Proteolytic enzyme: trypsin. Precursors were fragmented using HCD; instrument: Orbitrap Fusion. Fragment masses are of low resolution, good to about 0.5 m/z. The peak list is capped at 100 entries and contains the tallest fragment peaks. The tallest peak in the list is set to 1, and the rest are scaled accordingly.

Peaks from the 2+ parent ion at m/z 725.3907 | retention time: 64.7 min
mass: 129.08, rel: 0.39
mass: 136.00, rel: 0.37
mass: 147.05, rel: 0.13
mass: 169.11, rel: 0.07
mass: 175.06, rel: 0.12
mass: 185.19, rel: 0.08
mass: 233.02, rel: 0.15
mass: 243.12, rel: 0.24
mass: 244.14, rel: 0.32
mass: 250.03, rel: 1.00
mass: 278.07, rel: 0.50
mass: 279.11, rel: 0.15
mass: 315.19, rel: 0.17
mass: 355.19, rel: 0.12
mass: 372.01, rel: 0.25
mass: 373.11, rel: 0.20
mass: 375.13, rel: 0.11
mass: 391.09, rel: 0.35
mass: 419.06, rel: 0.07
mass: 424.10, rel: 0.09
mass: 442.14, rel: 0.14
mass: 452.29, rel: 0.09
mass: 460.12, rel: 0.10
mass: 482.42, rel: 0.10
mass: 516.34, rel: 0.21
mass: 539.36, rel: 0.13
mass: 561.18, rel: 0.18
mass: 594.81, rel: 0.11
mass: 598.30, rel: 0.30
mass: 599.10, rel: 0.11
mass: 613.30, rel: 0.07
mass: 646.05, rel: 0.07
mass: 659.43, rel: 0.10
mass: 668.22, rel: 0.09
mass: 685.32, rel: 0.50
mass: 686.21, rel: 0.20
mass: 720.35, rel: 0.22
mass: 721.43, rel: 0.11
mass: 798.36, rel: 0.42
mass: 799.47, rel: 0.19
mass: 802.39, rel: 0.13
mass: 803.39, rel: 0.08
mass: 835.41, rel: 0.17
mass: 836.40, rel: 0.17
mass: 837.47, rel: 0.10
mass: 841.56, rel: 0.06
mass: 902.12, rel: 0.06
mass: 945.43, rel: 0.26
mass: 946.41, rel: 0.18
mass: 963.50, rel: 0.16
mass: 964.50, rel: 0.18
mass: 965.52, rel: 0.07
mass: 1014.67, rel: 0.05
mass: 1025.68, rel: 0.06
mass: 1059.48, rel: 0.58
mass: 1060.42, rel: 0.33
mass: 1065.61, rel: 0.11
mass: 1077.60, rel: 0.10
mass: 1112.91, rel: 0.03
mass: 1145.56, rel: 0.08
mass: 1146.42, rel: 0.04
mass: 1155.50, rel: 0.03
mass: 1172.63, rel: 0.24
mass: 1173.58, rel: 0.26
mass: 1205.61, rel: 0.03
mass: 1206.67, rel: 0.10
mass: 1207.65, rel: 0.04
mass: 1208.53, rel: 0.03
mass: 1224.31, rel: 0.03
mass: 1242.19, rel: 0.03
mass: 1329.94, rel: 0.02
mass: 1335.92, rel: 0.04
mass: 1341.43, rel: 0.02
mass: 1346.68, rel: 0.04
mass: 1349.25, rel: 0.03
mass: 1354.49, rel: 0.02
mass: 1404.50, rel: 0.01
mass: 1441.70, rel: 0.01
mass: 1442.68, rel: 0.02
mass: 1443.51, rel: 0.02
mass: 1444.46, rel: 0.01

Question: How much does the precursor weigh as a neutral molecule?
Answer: It is 1448.767 Da, since (m/z − 1.00728) × 2 gives that value.

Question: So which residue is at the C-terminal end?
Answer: K, that is, lysine.

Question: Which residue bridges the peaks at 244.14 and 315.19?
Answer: It works out to 71.05, which fits alanine (A) (residue mass 71.04).

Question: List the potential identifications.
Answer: NYINFISPSVAPK [secure, 99%]

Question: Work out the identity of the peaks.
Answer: [(147.05, "y1"), (244.14, "y2"), (315.19, "y3"), (598.30, "y6"), (685.32, "y7"), (798.36, "y8"), (945.43, "y9"), (1059.48, "y10"), (1172.63, "y11"), (278.07, "b2"), (391.09, "b3"), (1206.67, "b11"), (129.08, "y1-H2O"), (1155.50, "y11-NH3"), (659.43, "y12-H2O^2"), (835.41, "b7-NH3"), (250.03, "a2"), (668.22, "y12^2 or y7-NH3"), (136.00, "imm(Y)"), (599.10, "y6 isotope"), (686.21, "y7 isotope"), (799.47, "y8 isotope"), (946.41, "y9 isotope"), (1060.42, "y10 isotope"), (1207.65, "b11 isotope")]